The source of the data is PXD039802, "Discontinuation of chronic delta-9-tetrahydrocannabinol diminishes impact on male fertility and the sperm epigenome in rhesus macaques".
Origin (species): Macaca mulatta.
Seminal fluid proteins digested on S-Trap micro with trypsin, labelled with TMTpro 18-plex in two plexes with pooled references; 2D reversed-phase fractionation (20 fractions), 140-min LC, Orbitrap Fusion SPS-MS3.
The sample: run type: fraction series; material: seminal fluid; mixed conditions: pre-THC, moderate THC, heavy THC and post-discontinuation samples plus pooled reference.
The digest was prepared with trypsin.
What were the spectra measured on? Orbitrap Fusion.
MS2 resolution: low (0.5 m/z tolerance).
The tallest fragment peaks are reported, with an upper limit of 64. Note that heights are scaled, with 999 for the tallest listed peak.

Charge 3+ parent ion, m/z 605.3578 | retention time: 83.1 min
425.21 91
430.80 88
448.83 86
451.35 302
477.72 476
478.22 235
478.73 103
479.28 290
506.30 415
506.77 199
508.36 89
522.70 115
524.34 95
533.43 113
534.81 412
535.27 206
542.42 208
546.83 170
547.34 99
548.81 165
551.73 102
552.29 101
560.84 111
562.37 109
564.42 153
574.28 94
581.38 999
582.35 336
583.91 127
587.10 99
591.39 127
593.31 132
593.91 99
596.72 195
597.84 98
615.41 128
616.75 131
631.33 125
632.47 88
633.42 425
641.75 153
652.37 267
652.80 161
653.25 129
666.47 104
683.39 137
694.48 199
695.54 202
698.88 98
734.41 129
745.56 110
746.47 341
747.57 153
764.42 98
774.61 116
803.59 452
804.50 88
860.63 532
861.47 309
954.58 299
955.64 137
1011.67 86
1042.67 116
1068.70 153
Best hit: (+304.21)-LGSALGGPYLGVHLR
P(correct): 99%
Molecular formula: C77[13C]7H137N21[15N]2O21; Precursor mass error: -1.1 ppm; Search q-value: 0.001; Measured neutral mass: 1813.052 Da; Order not shown by the fragments: G2-S3, H13-R15
Assignments:
y(3)	425.21
b(7) 2+	430.80
y(8) 2+	477.72
b(8) 2+	479.28
y(9) 2+ or y(4)-H2O	506.30
y(4)	524.34
y(10) 2+	534.81
b(9) 2+	560.84
b(3)	562.37
y(5)	581.38
y(5) 13C	582.35
y(11) 2+	591.39
b(4)-H2O	615.41
b(4)	633.42
y(6)	694.48
b(12) 2+	695.54
y(14) 2+	698.88
b(5)	746.47
b(5) 13C	747.57
b(6)	803.59
b(6) 13C	804.50
b(7)	860.63
b(7) 13C	861.47
y(8)	954.58
y(8) 13C	955.64
y(9)	1011.67
y(10)	1068.70